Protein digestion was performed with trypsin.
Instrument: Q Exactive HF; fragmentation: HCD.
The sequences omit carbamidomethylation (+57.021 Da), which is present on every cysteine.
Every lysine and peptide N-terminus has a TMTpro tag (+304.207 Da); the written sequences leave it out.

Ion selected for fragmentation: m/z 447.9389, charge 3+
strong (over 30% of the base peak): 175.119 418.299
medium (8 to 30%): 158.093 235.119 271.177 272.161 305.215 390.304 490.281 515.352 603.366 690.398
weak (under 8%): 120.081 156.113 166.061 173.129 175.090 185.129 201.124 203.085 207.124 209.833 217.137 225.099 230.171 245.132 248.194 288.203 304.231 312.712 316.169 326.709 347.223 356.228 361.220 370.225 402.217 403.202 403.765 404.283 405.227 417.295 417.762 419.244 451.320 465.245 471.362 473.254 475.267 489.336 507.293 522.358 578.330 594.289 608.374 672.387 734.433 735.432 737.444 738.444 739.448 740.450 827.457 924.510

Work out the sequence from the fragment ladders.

For precursor m/z 447.9389 and charge 3+: neutral mass 1340.795 Da.

y series | from C-terminus | start H2O + H+ (19.018):
y1 175.119: +156.101 = R
y2 288.203: +113.084 = L/I
y3 419.244: +131.041 = M
y4 490.281: +71.037 = A
y5 603.366: +113.085 = L/I
y6 690.398: +87.032 = S
y7 827.457: +137.059 = H
y8 924.510: +97.053 = P
Step from the final y ion to the whole peptide (MH+): 417.29 = L/I with the terminal +304.21

b-ion ladder, read starting at the N-terminus, from a single proton (1.007):
b1 418.299: +417.292 = L/I with the terminal +304.21
b2 515.352: +97.053 = P
b4 739.448: +224.096 = tentatively H + S, order unknown

The match is LPHSLAMIR (calculated mass 1340.792 Da). These steps cannot tell L from I.

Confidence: secure, 99%
Peaks accounted for: 418.299 -> b1, 175.119 -> y1, 690.398 -> y6, 390.304 -> a1, 305.215 -> intact tag, 235.119 -> internal PH, 272.161 -> internal SLA, 490.281 -> y4, 271.177 -> y2-17, 603.366 -> y5, 515.352 -> b2, 158.093 -> y1-17, 201.124 -> internal SL, 173.129 -> internal SL-28, 217.137 -> internal MI-28, 370.225 -> b4^2, 924.510 -> y8, 361.220 -> b4-18^2, 326.709 -> b3^2, 739.448 -> b4, 827.457 -> y7, 207.124 -> internal PH-28, 402.217 -> y3-17, 288.203 -> y2, 405.227 -> y7-18^2, 419.244 -> y3, 672.387 -> y6-18, 403.202 -> internal SLAM, 203.085 -> internal AM, 225.099 -> internal HS, 245.132 -> internal MI, 473.254 -> y4-17, 316.169 -> internal LAM, 417.762 -> b5-18^2, 175.090 -> internal AM-28, 185.129 -> internal LA